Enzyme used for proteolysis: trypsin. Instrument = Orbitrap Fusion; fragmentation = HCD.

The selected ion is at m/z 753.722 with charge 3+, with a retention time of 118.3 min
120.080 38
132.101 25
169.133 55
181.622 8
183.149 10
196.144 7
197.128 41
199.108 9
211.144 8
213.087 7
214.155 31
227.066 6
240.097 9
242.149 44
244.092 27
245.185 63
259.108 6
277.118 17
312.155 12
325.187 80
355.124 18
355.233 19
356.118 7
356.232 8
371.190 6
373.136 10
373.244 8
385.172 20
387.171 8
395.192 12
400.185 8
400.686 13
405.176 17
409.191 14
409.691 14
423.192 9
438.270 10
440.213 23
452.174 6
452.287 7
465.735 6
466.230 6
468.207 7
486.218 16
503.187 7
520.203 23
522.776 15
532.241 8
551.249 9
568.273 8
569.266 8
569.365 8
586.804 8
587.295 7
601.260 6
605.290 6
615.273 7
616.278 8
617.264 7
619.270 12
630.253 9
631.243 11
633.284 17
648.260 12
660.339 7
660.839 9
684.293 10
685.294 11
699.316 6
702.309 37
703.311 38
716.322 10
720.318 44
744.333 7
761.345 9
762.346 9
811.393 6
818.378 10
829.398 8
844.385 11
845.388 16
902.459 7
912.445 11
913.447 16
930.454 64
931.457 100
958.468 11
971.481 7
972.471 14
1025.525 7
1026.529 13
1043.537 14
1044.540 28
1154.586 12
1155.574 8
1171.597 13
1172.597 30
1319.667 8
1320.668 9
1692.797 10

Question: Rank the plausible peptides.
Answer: TPTADFSPILQFEQDPVQIL (very high, 99%)

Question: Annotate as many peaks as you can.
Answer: 120.08 -> imm(F), 132.10 -> y1, 199.11 -> b2, 245.19 -> y2, 312.16 -> internal-DPV, 325.19 -> internal-PVQ, 355.12 -> internal-EQD-H2O, 355.23 -> y3-H2O, 371.19 -> b4, 373.14 -> internal-EQD, 373.24 -> y3, 385.17 -> internal-PTAD, 405.18 -> internal-QFE, 438.27 -> internal-PVQI, 440.21 -> internal-QDPV, 452.29 -> internal-PILQ, 468.21 -> b5-H2O, 486.22 -> b5, 520.20 -> internal-FEQD, 532.24 -> internal-PTADF, 569.37 -> y5, 605.29 -> a6, 615.27 -> b6-H2O, 619.27 -> internal-PTADFS, 633.28 -> b6, 702.31 -> b7-H2O, 720.32 -> b7, 902.46 -> a9, 912.45 -> b9-H2O, 930.45 -> b9, 1025.53 -> b10-H2O, 1043.54 -> b10, 1171.60 -> b11

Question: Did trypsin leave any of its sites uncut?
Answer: The peptide contains none.

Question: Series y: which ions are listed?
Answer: y1, y2, y3 and y5.